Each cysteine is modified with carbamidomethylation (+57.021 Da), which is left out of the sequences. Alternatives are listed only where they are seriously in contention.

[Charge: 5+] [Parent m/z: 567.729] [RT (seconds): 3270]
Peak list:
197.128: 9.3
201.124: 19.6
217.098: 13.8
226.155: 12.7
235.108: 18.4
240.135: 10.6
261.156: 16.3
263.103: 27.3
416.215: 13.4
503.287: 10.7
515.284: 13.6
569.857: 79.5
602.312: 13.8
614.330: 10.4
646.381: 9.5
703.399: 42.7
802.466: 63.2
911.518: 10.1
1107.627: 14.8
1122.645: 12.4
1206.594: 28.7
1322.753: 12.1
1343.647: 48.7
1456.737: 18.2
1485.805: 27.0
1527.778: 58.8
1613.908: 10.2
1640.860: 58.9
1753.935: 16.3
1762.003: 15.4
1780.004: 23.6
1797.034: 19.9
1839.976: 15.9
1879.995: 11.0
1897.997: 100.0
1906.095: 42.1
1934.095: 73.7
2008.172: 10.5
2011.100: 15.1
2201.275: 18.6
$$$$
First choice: TAKDVSPKPVVVKYGLNHVVSLIENK - secure
Modifications: none
Elemental formula: C129H216N34O37
Monoisotopic mass: 2833.6066 Da
Backbone bonds with an ion: 14 of 25
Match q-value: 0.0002
Residues the ladder does not order: T1-D4, P7-K8, P9-V11, G15-N17, S21-L22, I23-E24, N25-K26
Peak assignments: 261.156: y2+ | 503.287: y4+ | 703.399: y6+ | 802.466: y7+ | 1322.753: y12+ | 1485.805: y13+ | 1613.908: y14+ | 2008.172: y18+ | 416.215: b4+ | 515.284: b5+ | 602.312: b6+ | 1122.645: b11+ | 1797.034: b17+ | 1934.095: b18+ | 1780.004: b17-NH3+ | 2201.275: b21-H2O+ | 1906.095: a18+

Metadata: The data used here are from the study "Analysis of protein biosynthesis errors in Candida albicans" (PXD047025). The sample is from Candida albicans. Experimental condition: strain: T0; genotype: wild type; material: cells; medium: YPD; time: exponential phase (OD 1.0-1.5). Enzymatic digestion was performed using trypsin. MS used: Q Exactive.